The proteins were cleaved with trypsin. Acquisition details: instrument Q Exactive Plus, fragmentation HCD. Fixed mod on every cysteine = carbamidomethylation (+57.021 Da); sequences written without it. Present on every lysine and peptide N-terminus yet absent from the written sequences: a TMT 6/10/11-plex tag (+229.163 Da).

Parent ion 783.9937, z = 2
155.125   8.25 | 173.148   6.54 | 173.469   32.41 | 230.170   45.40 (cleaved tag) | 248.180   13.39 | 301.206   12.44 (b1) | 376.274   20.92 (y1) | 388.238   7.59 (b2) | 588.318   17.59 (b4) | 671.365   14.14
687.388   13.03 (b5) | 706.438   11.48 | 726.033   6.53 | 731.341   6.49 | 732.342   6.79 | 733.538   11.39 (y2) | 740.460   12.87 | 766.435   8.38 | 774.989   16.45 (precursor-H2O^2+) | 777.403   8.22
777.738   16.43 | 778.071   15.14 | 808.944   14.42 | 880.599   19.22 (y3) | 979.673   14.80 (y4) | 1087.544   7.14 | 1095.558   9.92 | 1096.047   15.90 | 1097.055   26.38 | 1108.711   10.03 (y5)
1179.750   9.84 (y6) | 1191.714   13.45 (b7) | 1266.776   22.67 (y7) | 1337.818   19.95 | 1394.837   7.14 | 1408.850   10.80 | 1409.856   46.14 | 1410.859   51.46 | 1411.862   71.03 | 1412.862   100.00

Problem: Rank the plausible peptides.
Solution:
  ASAEVFKK - near certain

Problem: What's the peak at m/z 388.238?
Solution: That's b2 at m/z 388.238, in other words the first 2 residues (AS), charge 1+.

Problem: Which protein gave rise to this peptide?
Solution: Protein disulfide-isomerase (CTHT_0067360, G0SGS2, Chaetomium thermophilum), residues 159 to 166.

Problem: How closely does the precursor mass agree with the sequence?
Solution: The calculated value is m/z 783.9948, and the resulting error is -1.3 ppm.